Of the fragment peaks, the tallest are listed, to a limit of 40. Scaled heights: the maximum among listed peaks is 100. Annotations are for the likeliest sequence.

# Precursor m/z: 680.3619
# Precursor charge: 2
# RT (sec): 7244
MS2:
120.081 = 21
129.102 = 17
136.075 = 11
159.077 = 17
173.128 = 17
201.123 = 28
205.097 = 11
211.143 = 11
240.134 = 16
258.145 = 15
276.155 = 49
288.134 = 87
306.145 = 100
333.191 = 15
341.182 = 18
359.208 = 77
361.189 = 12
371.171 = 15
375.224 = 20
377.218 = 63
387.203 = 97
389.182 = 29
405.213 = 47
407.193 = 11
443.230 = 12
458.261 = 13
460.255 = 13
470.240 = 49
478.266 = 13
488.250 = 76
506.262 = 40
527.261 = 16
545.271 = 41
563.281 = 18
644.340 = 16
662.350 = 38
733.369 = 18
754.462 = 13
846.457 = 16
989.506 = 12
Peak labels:
| m/z | ion |
|---|---|
| 733.369 | y7 |
| 846.457 | y8 +I |
| 129.102 | y1-H2O |
Best hit: TNGQLITEDAGLK
Posterior probability: 60%
Other contenders: other - 40%

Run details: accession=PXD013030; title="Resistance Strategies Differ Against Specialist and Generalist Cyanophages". Sample conditions: organism: Synechococcus; treatment: cyanophage infection. The enzyme used for digestion was trypsin. Acquired on Q Exactive with HCD.